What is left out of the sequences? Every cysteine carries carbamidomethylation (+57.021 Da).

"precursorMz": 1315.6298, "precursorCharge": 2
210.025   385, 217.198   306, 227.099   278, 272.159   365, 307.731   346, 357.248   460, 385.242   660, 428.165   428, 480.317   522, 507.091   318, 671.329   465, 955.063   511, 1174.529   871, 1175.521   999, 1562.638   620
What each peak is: y9 = 1174.529, b4 = 385.242, y13 = 1562.638, b5-H2O = 480.317, y5 = 671.329, a4 = 357.248, b3 = 272.159
Leading candidate: TIGLIVLDGWGESDPDQYNCIHK
Confidence: 60%
Precursor neutral mass: 2629.245 Da

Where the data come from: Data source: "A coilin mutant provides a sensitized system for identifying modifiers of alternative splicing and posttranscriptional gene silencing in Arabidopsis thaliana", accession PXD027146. The sample originates from Arabidopsis thaliana. The sample: strain: Col-0; material: seedlings; time: 2 weeks old. The digest was prepared with trypsin. Note that the data were acquired on Q Exactive with HCD fragmentation.